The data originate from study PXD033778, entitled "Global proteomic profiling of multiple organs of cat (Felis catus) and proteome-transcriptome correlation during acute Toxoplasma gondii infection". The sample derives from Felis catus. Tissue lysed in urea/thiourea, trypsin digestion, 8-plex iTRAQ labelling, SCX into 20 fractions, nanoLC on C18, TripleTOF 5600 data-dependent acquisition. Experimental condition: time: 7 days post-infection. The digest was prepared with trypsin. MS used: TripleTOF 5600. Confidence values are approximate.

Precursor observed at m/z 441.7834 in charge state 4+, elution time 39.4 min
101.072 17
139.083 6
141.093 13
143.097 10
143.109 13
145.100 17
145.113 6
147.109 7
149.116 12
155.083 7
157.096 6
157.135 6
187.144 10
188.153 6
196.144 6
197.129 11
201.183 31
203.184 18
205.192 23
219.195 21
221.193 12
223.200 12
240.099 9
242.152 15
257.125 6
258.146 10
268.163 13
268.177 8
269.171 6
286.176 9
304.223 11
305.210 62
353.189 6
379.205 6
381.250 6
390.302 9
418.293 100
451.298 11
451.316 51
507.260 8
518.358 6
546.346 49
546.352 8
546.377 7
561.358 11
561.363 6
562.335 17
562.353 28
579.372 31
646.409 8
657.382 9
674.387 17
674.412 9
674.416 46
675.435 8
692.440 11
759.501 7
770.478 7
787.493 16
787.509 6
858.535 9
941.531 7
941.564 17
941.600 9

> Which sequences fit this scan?
(itraq8)-LQQLATLIQK(itraq8)
Confidence in the match: 99%
Alternative assignments: n/a

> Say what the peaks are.
m/z 101.072: imm Q
m/z 268.163: internal LAT-H2O
m/z 286.176: internal LAT
m/z 305.210: tag ion
m/z 390.302: a1
m/z 418.293: b1
m/z 451.316: y1
m/z 518.358: a2
m/z 546.352: b2
m/z 561.363: y2-H2O
m/z 562.353: y2-NH3
m/z 579.372: y2
m/z 646.409: a3
m/z 657.382: b3-NH3
m/z 674.412: b3
m/z 675.435: y3-NH3
m/z 759.501: a4
m/z 787.493: b4
m/z 858.535: b5
m/z 941.564: b6-H2O

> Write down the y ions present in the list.
y1 and y2.